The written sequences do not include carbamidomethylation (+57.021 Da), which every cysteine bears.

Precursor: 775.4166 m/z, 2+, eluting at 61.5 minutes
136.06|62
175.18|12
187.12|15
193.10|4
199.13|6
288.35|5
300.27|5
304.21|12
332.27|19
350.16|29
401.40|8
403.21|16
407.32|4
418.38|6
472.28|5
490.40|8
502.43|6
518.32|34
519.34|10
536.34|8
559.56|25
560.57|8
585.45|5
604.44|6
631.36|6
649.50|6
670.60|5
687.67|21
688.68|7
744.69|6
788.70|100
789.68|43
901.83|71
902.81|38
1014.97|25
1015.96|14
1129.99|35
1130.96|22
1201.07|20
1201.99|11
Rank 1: EGYADLITQGTILR
Confidence in the match: near certain, 99%
Other possibilities: n/a
Mods: none
Elemental formula: C68H112N18O23
Share of listed intensity explained: 92%
Cleavages seen: 12 of 13
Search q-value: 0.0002
Observed mass: 1548.819 Da
Order not fixed by the main ion series: E1-G2
Matched peaks: [(175.18, "y1"), (288.35, "y2"), (401.40, "y3"), (502.43, "y4"), (559.56, "y5"), (687.67, "y6"), (788.70, "y7"), (901.83, "y8"), (1014.97, "y9"), (1129.99, "y10"), (1201.07, "y11"), (187.12, "b2"), (350.16, "b3"), (536.34, "b5"), (649.50, "b6"), (670.60, "y6-NH3"), (332.27, "b3-H2O"), (403.21, "b4-H2O"), (518.32, "b5-H2O"), (631.36, "b6-H2O"), (744.69, "b7-H2O"), (136.06, "Imm-Y"), (519.34, "b5-H2O 13C"), (560.57, "y5 13C"), (688.68, "y6 13C"), (789.68, "y7 13C"), (902.81, "y8 13C"), (1015.96, "y9 13C"), (1130.96, "y10 13C"), (1201.99, "y11 13C")]

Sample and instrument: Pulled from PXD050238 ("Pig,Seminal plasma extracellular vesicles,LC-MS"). The sample originates from Sus scrofa domesticus. Extracellular vesicles isolated from seminal plasma by differential ultracentrifugation and 0.22 µm filtration; lysed in 8 M urea, reduced, alkylated, trypsin-digested by FASP; C18 nano-LC with 12-step separation on Orbitrap Fusion, data-dependent MS/MS. The sample: strain: Yorkshire; material: seminal plasma extracellular vesicles; extract: ultracentrifugation-isolated vesicles, urea lysis, FASP trypsin digest. The digesting enzyme was trypsin. Instrument: Orbitrap Fusion (fragmentation by HCD). Fragment m/z values are accurate only to about 0.5.